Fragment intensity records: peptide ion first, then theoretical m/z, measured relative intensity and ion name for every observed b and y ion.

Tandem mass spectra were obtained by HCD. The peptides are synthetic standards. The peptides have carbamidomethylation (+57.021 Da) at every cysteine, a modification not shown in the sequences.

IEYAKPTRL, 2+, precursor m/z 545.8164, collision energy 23
{243.13, 40} [b2] {307.70, 4} [y5^2] {406.20, 20} [b3] {424.75, 100} [y7^2] {477.23, 21} [b4] {480.27, 16} [b8^2] {486.30, 73} [y4] {489.27, 73} [y8^2]
{605.33, 8} [b5] {614.40, 28} [y5] {685.44, 30} [y6] {848.50, 40} [y7] {977.54, 4} [y8]

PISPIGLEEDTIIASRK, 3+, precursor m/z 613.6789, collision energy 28
{147.11, 7} [y1] {211.14, 34} [b2] {287.69, 4} [y5^2] {298.18, 23} [b3] {344.23, 2} [y6^2] {390.25, 4} [y3] {394.75, 3} [y7^2] {461.28, 14} [y4]
{508.31, 4} [b5] {516.79, 2} [y9^2] {565.33, 4} [b6] {574.37, 21} [y5] {581.31, 3} [y10^2] {637.85, 2} [y11^2] {666.36, 11} [y12^2] {678.42, 5} [b7]
{687.45, 4} [y6] {722.90, 5} [y13^2] {771.43, 50} [y14^2] {788.50, 3} [y7] {807.46, 3} [b8] {814.95, 100} [y15^2] {871.49, 10} [y16^2] {903.53, 3} [y8]
{1032.57, 3} [y9] {1051.53, 3} [b10] {1152.58, 3} [b11] {1161.61, 4} [y10] {1331.72, 2} [y12]

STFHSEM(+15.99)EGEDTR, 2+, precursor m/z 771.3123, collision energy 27
{175.12, 3} [y1] {189.09, 2} [b2] {276.17, 100} [y2] {391.19, 5} [y3] {473.21, 26} [b4] {560.25, 14} [b5] {577.26, 13} [y5] {603.74, 75} [y10^2]
{677.27, 42} [y11^2] {689.29, 7} [b6] {706.30, 8} [y6] {727.80, 3} [y12^2] {836.32, 3} [b7] {853.34, 9} [y7] {965.37, 9} [b8] {982.38, 14} [y8]
{1069.41, 65} [y9] {1151.43, 5} [b10] {1206.47, 13} [y10] {1266.46, 48} [b11]